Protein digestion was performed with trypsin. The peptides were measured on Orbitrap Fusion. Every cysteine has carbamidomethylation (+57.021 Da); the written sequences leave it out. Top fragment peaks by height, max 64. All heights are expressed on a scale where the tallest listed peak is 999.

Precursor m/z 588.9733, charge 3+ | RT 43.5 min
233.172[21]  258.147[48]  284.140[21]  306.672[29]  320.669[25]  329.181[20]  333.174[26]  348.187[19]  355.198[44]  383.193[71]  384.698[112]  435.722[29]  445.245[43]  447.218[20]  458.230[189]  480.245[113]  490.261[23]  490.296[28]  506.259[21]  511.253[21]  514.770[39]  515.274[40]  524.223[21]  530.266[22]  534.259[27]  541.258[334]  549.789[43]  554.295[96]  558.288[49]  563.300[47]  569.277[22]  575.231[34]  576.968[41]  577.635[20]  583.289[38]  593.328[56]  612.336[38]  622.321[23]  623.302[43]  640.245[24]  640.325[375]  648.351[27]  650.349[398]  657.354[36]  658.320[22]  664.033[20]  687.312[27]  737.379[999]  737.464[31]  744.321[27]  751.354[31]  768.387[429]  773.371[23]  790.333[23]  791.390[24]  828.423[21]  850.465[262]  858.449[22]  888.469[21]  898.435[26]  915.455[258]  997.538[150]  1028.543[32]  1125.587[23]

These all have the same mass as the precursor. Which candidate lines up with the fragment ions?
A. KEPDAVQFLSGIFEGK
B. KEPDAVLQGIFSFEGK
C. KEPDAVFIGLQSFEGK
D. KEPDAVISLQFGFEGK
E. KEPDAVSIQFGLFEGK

Chosen: A (KEPDAVQFLSGIFEGK). Ion matches (b and y): 22 for A, 11 for B, 11 for C, 10 for D and 13 for E.

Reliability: 99%
Ion assignments:
  333.17 y3
  480.25 y4
  593.33 y5
  650.35 y6
  737.38 y7
  850.47 y8
  997.54 y9
  1125.59 y10
  563.30 y10^2+
  648.35 y12^2+
  258.15 b2
  355.20 b3
  541.26 b5
  640.33 b6
  320.67 b6^2+
  768.39 b7
  384.70 b7^2+
  915.46 b8
  458.23 b8^2+
  1028.54 b9
  514.77 b9^2+
  558.29 b10^2+
  490.26 y9-H2O^2+
  554.30 y10-H2O^2+
  622.32 b6-H2O
  623.30 b6-NH3
  751.35 b7-NH3
  898.44 b8-NH3
  506.26 b9-NH3^2+
  612.34 a6
  383.19 int PDAV
  511.25 int PDAVQ
  658.32 int PDAVQF
  515.27 b9^2+ isotope